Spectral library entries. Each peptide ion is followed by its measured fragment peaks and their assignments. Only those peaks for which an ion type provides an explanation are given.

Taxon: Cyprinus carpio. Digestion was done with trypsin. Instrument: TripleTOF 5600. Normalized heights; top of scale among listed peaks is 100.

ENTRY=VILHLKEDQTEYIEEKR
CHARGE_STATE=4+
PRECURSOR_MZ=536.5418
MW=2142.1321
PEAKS
110.072(20.75) imm H
175.121(23.86) y1+
185.166(36.84) a2+
213.158(26.07) b2+
245.079(7.96) int(ED)
251.153(55.76) int(LH)
303.214(34.03) y2+
364.236(28.20) int(ILH)
432.259(25.54) y3+
474.746(12.63) y7-H2O++
544.281(9.34) y4-NH3+
561.302(100.00) y4+
589.330(7.78) b10++
606.644(9.34) y14+++
674.375(88.53) y5+
820.415(6.40) y6-NH3+
837.450(81.98) y6+
909.460(7.96) y14++
948.476(7.79) y7-H2O+
966.477(31.25) y7+
1067.544(14.18) y8+
1177.575(3.11) y9-H2O+
1195.614(6.23) y9+
1567.755(9.52) y12+
1680.851(17.64) y13+
Probability correct: 99%